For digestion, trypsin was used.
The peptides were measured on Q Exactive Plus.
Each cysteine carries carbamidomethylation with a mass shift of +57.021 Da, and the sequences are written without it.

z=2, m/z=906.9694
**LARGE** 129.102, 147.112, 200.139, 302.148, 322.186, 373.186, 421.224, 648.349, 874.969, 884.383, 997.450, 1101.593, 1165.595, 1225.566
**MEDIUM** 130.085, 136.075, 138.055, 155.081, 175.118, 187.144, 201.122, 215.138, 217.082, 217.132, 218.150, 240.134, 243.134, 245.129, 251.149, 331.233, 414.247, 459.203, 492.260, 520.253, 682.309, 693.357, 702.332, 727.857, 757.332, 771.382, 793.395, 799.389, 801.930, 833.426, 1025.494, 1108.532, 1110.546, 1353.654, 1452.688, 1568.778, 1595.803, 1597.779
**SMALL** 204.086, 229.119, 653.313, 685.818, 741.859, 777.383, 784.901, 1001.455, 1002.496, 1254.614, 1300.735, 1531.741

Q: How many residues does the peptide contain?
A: 16 residues long.

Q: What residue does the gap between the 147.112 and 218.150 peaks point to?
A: They sit 71.038 apart, and that matches alanine (A) (residue mass 71.037).

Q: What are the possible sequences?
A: FPGFAKPGM(+15.99)EQYLLAK (99%)

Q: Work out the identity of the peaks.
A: y1 +K (147.112), y2 +A (218.150), y3 +L (331.233), y10 (1165.595), y14^2 (784.901), y15^2 +P (833.426), b2 +FP (245.129), b3 +G (302.148), b5 +FA (520.253), b6 +K (648.349), b13^2 (741.859), b14 +L (1595.803), y1-H2O (129.102), y1-NH3 (130.085), y2-H2O (200.139), y2-NH3 (201.122), y10-CH4SO (1101.593), a2 (217.132), a5 (492.260), precursor-CH4SO^2 (874.969), PGFA internal (373.186), imm Y (136.075)

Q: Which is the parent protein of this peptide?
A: Sorting nexin-9 (Snx9, Q91VH2), residues 208 to 223.

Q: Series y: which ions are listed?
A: y1, y2, y3, y10, y14 and y15.

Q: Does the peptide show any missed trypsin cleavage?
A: There are none.